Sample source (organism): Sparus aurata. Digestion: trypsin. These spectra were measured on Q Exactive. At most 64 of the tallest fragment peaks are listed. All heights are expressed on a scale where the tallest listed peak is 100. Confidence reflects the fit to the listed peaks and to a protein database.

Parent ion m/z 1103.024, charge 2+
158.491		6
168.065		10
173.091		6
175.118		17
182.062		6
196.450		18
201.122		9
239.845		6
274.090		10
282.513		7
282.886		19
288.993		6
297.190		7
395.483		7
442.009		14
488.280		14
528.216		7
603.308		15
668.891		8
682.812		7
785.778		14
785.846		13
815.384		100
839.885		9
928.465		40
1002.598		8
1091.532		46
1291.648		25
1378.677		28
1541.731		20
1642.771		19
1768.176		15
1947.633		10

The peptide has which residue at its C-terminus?
Arginine, symbol R.

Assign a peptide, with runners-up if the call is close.
#1 GSLSSMTYSSLYIPDDIAER (0.99)

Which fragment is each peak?
y1 175.118
internal SL 201.122
y4 488.280
y5 603.308
y7 815.384
y8 928.465
y9 1091.532
y11 1291.648
y12 1378.677
y13 1541.731
y14 1642.771

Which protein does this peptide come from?
Arachidonate 15-lipoxygenase type B (LOC115591227, A0A671X1D3), residues 429 to 448.

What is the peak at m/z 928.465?
m/z 928.465, ion y8, the last 8 residues (IPDDIAER), charge 1+.